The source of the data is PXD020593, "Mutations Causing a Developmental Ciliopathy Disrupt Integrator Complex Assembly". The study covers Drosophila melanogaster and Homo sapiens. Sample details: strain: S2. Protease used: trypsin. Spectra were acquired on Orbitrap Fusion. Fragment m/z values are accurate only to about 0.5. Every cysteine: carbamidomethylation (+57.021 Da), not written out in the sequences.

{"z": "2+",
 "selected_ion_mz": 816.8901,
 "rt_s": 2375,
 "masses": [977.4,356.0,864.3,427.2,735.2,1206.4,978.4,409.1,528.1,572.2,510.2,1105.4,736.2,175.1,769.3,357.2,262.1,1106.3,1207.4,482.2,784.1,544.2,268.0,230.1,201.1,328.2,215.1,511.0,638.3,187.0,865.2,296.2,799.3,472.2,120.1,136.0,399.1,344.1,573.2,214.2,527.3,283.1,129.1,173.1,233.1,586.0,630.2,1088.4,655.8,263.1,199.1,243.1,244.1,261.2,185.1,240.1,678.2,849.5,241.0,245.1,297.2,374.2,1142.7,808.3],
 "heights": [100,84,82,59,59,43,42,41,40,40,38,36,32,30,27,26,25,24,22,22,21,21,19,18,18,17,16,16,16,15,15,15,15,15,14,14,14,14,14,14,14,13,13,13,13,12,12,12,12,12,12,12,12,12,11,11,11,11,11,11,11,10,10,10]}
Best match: (pyro)-QMLATQLEYYFSR
Estimated probability: 0.99
Mods: cyclisation to pyroglutamate on the N-terminus
Formula: C75H109N17O22S
Calculated monoisotopic mass: 1631.7654 Da
Error: +0.2 ppm
Matched intensity: 66%
Cleavages seen: 11 of 12
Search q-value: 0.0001
Source protein: La-related protein Larp4B (Larp4B, Q9I7T7)
Precursor neutral mass: 1631.766 Da
Order not shown by the fragments: Q1-M2
Interpreted peaks: [(977.4, "y7"), (356.0, "b3"), (864.3, "y6"), (427.2, "b4"), (735.2, "y5"), (1206.4, "y9"), (978.4, "y7 isotope"), (409.1, "y3"), (528.1, "b5"), (572.2, "y4"), (510.2, "b5-H2O"), (1105.4, "y8"), (736.2, "y5 isotope"), (175.1, "y1"), (769.3, "b7"), (357.2, "b3 isotope"), (262.1, "y2"), (1106.3, "y8 isotope"), (328.2, "a3"), (215.1, "a2"), (638.3, "b6-H2O"), (865.2, "y6 isotope"), (120.1, "F immonium"), (136.0, "Y immonium"), (399.1, "a4"), (573.2, "y4 isotope"), (1088.4, "y8-NH3"), (243.1, "b2")]